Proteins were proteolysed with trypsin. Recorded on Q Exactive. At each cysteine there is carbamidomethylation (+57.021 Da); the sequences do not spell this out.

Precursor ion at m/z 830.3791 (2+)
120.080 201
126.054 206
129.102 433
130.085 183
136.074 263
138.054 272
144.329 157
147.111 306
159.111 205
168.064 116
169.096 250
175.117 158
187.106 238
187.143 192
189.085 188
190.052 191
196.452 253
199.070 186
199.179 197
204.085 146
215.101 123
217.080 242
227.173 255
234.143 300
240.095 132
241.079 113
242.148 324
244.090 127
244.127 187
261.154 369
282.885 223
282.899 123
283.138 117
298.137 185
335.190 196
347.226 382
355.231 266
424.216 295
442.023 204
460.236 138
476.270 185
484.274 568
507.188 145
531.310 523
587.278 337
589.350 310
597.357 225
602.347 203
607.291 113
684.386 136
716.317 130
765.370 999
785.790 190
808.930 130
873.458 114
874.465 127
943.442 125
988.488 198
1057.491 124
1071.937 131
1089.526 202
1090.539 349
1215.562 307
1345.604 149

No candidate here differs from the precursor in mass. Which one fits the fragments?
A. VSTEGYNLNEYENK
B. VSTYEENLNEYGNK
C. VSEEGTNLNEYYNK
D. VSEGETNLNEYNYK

It's C: VSEEGTNLNEYYNK.

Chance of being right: 0.99
Peaks accounted for: y1-H2O = 129.102, y1-NH3 = 130.085, Imm-Y = 136.074, y1 = 147.111, a2 = 159.111, b2-H2O = 169.096, b2 = 187.106, y2-NH3 = 244.127, y2 = 261.154, b3-H2O = 298.137, y3 = 424.216, y4 = 587.278, y5 = 716.317, y7 = 943.442, y8 = 1057.491, y10 = 1215.562